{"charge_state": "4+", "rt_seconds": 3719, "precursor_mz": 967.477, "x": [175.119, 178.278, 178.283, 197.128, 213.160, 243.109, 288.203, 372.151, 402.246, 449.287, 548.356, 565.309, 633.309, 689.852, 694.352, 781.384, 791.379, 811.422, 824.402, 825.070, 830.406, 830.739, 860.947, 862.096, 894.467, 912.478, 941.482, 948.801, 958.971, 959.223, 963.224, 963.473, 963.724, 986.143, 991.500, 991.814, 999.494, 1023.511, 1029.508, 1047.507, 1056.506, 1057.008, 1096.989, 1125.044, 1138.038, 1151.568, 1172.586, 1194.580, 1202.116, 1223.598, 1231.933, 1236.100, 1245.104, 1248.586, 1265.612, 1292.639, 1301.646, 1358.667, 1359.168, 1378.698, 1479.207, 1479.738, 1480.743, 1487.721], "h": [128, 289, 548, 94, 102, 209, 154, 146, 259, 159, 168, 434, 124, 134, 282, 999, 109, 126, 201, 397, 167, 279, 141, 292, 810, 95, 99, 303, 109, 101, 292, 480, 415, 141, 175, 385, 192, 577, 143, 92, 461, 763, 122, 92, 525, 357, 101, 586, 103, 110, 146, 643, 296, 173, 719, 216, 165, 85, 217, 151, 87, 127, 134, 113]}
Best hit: VIVHVIDMSGLEGRDPYDDYLTINQELSEYNLR
Estimated probability: 99%
Matched intensity: 78%
Cleavages seen: 19 of 32
Organism: Bacillus subtilis
Peak labels:
y(1)	175.12
b(2)	213.16
internal NQ	243.11
y(2)	288.20
internal NQE	372.15
y(3)	402.25
b(4)	449.29
b(5)	548.36
y(4)	565.31
y(10)^2+	633.31
y(11)^2+	689.85
y(5)	694.35
y(6)	781.38
b(15)^2+	811.42
b(22)^3+	830.41
b(22)^3+ 13C	830.74
y(7)	894.47
b(17)^2+	941.48
b(25)^3+	948.80
p-17^4+	963.22
p-17^4+ 13C	963.47
p-17^4+ 13C2	963.72
b(26)^3+	991.81
y(8)	1023.51
b(27)^3+	1029.51
b(19)-18^2+	1047.51
b(19)^2+	1056.51
b(19)^2+ 13C	1057.01
b(20)^2+	1138.04
y(9)	1151.57
b(21)^2+	1194.58
b(22)-18^2+	1236.10
b(22)^2+	1245.10
y(10)-17	1248.59
y(10)	1265.61
b(23)-18^2+	1292.64
b(23)^2+	1301.65
b(24)^2+	1358.67
b(24)^2+ 13C	1359.17
y(11)	1378.70
y(12)	1479.74
y(12) 13C	1480.74

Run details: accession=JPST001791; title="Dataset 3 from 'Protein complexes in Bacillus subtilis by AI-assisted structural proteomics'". Sampled organism(s): Bacillus subtilis subsp. subtilis str. 168. For digestion, trypsin was used. The measurements were made on Orbitrap Fusion Lumos.